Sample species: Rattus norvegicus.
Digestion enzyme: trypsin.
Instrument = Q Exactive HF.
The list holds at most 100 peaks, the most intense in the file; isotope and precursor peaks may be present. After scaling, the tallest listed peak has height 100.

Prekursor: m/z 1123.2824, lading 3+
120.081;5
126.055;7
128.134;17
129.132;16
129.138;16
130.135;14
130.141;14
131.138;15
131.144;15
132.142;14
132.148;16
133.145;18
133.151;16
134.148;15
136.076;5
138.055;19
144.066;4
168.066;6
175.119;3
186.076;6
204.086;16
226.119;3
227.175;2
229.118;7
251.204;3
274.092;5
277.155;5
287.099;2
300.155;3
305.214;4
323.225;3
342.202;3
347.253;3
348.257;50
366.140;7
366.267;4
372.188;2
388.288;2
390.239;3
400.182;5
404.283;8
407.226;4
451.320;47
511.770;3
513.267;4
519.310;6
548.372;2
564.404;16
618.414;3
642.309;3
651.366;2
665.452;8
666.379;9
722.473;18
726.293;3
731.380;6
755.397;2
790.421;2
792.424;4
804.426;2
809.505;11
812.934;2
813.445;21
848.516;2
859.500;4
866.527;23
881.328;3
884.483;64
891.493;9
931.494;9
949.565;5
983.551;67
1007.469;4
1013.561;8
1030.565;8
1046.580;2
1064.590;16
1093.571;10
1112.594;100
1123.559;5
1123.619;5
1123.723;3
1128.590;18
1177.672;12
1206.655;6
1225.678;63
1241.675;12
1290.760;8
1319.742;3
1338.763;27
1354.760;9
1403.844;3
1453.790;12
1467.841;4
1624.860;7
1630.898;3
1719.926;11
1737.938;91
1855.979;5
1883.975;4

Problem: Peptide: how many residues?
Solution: 25 residues long.

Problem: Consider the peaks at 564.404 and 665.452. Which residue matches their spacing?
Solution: The separation is 101.048, consistent with threonine (T) at residue mass 101.048.

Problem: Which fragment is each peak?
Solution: 451.320 [y1]; 564.404 [y2]; 665.452 [y3]; 722.473 [y4]; 809.505 [y5]; 866.527 [y6]; 1013.561 [y7]; 1128.590 [y8]; 1241.675 [y9]; 1354.760 [y10]; 1467.841 [y11]; 1630.898 [y12]; 404.283 [b1]; 519.310 [b2]; 666.379 [b3]; 813.445 [b4]; 884.483 [b5]; 983.551 [b6]; 1112.594 [b7]; 1225.678 [b8]; 1338.763 [b9]; 1453.790 [b10]; 1624.860 [b12]; 1737.938 [b13]; 848.516 [y6-H2O]; 949.565 [y7-CH4SO]; 1064.590 [y8-CH4SO]; 1177.672 [y9-CH4SO]; 1290.760 [y10-CH4SO]; 1403.844 [y11-CH4SO]; 1719.926 [b13-H2O]; 1883.975 [b14-NH3]; 227.175 [internal LL]; 229.118 [internal VE]; 277.155 [internal LY]; 287.099 [internal DGN]; 300.155 [internal AVE]; 342.202 [internal VEL]; 390.239 [internal LYL]; 400.182 [internal LDGN]; 120.081 [immonium F]; 136.076 [immonium Y]; 305.214 [whole tag]; 128.134 [tag reporter]; 129.132 [tag reporter]; 129.138 [tag reporter]; 130.135 [tag reporter]; 130.141 [tag reporter]; 131.138 [tag reporter]; 131.144 [tag reporter]; 132.142 [tag reporter]; 132.148 [tag reporter]; 133.145 [tag reporter]; 133.151 [tag reporter]; 134.148 [tag reporter]

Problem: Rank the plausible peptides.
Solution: [+304.2071]-VDFFAVELLDGNLYLLLDM[+15.9949]GSGTIK[+304.2071]
ID confidence: 99%

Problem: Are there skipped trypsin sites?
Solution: None.

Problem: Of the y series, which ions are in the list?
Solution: y1, y2, y3, y4, y5, y6, y7, y8, y9, y10, y11 and y12.

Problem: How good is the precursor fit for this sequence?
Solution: Error in ppm: -0.8 (calculated m/z 1123.2833).

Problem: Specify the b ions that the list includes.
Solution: b1, b2, b3, b4, b5, b6, b7, b8, b9, b10, b12 and b13.